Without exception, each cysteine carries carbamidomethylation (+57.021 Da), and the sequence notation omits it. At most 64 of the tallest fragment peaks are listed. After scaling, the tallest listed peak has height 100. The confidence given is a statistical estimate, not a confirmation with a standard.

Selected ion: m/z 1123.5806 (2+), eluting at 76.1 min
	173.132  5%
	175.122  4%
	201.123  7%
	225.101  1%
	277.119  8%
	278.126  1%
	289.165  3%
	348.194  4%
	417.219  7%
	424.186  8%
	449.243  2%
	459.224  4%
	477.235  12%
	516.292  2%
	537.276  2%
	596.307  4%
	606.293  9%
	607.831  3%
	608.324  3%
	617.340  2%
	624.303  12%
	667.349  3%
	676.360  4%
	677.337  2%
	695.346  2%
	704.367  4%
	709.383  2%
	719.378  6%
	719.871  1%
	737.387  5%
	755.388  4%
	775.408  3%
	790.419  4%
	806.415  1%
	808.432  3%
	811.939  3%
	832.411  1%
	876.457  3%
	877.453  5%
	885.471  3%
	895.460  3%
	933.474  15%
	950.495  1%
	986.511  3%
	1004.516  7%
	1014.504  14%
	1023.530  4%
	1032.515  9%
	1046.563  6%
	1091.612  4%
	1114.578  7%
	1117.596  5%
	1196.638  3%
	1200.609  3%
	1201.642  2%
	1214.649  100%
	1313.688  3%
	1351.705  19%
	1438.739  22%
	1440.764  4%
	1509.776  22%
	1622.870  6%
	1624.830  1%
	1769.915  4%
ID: TVFEFIASHPALGTASTVGAGGR
Assignment confidence: 99%
Alternatives: nothing close
Mods: none; Theoretical neutral mass: 2245.1491 Da; Bond coverage: 19 of 22; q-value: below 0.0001; Protein: Histidine--tRNA ligase (hisS, Q1D613); Organism: Myxococcus xanthus
Peak labels:
173.132 a2
175.122 y1
201.123 b2
277.119 int. FE
289.165 y3
348.194 b3
417.219 y5
424.186 int. FEF
449.243 a4
459.224 b4-H2O
477.235 b4
516.292 y6
596.307 a5
606.293 b5-H2O
607.831 y14(2+)
617.340 y7
624.303 b5
667.349 y15-H2O(2+)
676.360 y15(2+)
704.367 y8
719.378 b6-H2O
719.871 y16(2+)
737.387 b6
755.388 y17(2+)
775.408 y9
790.419 b7-H2O
806.415 b16-H2O(2+)
808.432 b7
811.939 y18(2+)
876.457 y10
877.453 b8-H2O
885.471 y19(2+)
895.460 b8
933.474 y11
1004.516 a9
1014.504 b9-H2O
1023.530 y21(2+)
1032.515 b9
1046.563 y12
1114.578 prec-H2O(2+)
1117.596 y13
1196.638 y14-H2O
1200.609 b11
1214.649 y14
1313.688 b12
1351.705 y15
1438.739 y16
1509.776 y17
1622.870 y18
1769.915 y19

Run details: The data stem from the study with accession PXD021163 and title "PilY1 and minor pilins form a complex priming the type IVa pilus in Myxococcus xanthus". Taxonomy: Myxococcus xanthus DK 1622. Experimental condition: strain: DK1622 derivative. Protein digestion was performed with trypsin. For these measurements the instrument was Q Exactive.